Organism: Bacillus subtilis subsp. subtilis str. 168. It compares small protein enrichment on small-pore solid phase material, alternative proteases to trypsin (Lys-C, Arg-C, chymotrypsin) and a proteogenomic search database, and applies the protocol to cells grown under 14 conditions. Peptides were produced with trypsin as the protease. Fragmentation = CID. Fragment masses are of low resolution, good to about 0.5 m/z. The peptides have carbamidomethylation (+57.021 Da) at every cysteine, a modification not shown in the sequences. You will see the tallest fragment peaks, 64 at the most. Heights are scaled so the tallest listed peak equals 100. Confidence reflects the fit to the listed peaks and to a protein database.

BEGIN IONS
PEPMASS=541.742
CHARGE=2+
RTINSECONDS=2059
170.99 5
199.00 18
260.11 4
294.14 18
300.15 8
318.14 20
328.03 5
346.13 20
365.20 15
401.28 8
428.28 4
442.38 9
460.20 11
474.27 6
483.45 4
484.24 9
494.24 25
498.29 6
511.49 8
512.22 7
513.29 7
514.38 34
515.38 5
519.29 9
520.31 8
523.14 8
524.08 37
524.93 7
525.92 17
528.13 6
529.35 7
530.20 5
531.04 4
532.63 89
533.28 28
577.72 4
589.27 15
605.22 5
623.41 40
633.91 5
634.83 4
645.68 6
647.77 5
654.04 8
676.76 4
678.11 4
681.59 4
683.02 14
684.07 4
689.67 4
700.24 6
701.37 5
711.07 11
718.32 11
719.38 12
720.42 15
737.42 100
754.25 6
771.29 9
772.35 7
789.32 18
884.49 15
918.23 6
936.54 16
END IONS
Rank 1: (+26)-DGFNEEAFK
ID confidence: 85%
Alternative assignments: anything else [15%]
Modifications: an acetaldehyde adduct on the N-terminus
Theoretical neutral mass: 1081.4716 Da
Share of listed intensity explained: 57%
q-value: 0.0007
From protein: Putative antitoxin YutD (yutD, O32127)
Position in protein: 17-25
Species: Bacillus subtilis
Interpreted peaks: 294.14 is y2, 365.20 is y3, 494.24 is y4, 623.41 is y5, 737.42 is y6, 884.49 is y7, 199.00 is b2, 346.13 is b3, 460.20 is b4, 589.27 is b5, 718.32 is b6, 789.32 is b7, 936.54 is b8, 605.22 is y5-H2O, 719.38 is y6-H2O, 720.42 is y6-NH3, 700.24 is b6-H2O, 771.29 is b7-H2O, 318.14 is a3, 532.63 is p-H2O^2